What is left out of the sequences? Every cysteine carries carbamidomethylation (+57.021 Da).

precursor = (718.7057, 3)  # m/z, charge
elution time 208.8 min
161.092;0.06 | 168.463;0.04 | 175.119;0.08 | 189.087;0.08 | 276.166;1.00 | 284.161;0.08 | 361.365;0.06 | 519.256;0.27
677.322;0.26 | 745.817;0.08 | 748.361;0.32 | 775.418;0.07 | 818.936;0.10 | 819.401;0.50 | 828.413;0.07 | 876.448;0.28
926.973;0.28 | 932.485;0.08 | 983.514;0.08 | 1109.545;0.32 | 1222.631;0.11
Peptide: unidentified
Measured neutral mass: 2153.095 Da

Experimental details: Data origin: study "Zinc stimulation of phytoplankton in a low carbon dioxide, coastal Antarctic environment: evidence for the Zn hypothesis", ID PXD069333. Sample conditions: organism: marine phytoplankton community (marine metagenome); material: seawater particulate biomass on GFF filter; setting: coastal Antarctic surface ocean, shipboard incubation. The enzyme used for digestion was trypsin. The mass spectrometer was Orbitrap Fusion.